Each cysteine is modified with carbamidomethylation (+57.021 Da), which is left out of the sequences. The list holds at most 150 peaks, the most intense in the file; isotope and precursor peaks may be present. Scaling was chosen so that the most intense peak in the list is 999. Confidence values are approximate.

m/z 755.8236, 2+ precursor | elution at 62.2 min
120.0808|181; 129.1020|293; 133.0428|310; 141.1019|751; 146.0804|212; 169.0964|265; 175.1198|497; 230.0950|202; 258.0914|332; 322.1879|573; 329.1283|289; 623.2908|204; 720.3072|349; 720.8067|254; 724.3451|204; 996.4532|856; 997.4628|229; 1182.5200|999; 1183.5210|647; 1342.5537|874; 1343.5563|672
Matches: {"APCGEGTNTWDRF": 0.99}
Modified residues: only the fixed ones; Intensity explained: 89%; Bonds covered: 7 of 12; Neutral mass: 1509.633 Da; Cleavage: one end was not made by the enzyme; Residues the ladder does not order: G4-E5, G6-N8, W10-D11, R12-F13
Peak labels: 1182.5200 (y10) | 1342.5537 (y11) | 996.4532 (y8) | 141.1019 (a2) | 1343.5563 (y11 M+1) | 1183.5210 (y10 M+1) | 322.1879 (y2) | 720.3072 (y12^2) | 258.0914 (internal PC) | 133.0428 (immonium C(cam)) | 329.1283 (b3) | 169.0964 (b2) | 720.8067 (y12^2 M+1) | 997.4628 (y8 M+1) | 623.2908 (y4) | 724.3451 (y5) | 230.0950 (internal PC-CO) | 120.0808 (immonium F)

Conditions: Sample source (organism): Arabidopsis thaliana. Experimental condition: material: seedlings; genotype: expressing LTi6b-GFP; treatment: control bait LTi6b-GFP; time: 10 days old; extract: GFP-Trap immunoprecipitation, on-bead trypsin digest. The digestion used trypsin. Which instrument and fragmentation? Q Exactive and HCD.